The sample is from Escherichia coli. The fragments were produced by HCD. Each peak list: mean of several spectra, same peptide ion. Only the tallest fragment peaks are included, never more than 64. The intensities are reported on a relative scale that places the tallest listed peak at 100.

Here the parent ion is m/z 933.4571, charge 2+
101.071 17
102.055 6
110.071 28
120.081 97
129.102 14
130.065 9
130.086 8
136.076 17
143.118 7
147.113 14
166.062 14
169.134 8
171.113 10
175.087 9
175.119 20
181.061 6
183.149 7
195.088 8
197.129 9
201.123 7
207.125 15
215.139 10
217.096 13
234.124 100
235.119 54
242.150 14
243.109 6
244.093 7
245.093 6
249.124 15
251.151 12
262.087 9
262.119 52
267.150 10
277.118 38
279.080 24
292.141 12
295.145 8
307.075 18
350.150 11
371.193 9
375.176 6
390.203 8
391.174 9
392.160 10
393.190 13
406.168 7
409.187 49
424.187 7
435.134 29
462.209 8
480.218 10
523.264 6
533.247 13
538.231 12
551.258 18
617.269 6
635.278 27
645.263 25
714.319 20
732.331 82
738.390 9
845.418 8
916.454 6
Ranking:
  NFFELEGIAIPHGTSAY - fairly high
PTMs: none
Intensity explained: 69%
Bond coverage: 7 of 16
Protein match: PTS system galactitol-specific EIIC component (gatC, P69831)
Taxon: Escherichia coli
Fragment assignments: imm(E) 102.055, imm(H) 110.071, imm(F) 120.081, imm(Y) 136.076, int. GI-CO 143.118, int. GI 171.113, int. HG 195.088, int. PH-CO 207.125, a2 234.124, int. PH 235.119, int. GIA 242.150, b2-NH3 245.093, int. FE-CO 249.124, b2 262.119, int. FF-CO 267.150, int. FE 277.118, int. PHG 292.141, int. FF 295.145, int. EGIA 371.193, int. FEL 390.203, b3-H2O 391.174, b3-NH3 392.160, int. PHGT 393.190, b3 409.187, int. FFE 424.187, int. PHGTS 480.218, b4 538.231, int. PHGTSA 551.258, y6-H2O 617.269, y6 635.278, y7-H2O 714.319, y7 732.331, y8 845.418, y9 916.454